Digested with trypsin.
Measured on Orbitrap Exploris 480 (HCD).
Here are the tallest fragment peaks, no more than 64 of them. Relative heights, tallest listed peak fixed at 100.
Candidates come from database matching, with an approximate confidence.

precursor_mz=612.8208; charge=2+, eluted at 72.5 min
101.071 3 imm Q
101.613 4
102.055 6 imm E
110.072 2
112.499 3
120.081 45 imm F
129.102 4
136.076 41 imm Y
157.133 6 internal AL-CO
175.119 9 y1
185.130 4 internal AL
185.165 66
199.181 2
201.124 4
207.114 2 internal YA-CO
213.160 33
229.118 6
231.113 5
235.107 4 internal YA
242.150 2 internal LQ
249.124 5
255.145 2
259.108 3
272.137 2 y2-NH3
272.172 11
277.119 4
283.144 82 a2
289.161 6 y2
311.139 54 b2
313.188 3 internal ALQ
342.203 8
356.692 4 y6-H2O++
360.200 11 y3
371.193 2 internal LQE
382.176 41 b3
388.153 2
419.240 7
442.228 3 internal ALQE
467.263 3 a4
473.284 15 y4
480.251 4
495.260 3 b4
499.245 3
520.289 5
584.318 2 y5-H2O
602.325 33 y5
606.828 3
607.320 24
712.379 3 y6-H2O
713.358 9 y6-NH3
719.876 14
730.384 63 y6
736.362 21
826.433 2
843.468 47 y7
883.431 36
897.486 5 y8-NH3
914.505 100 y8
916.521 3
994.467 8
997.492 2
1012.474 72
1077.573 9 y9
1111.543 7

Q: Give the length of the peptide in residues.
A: 10 residues.

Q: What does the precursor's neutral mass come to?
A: 1223.627 Da, which is the difference m/z − 1.00728 multiplied by 2.

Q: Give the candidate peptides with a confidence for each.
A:
  FYALQELANR: near certain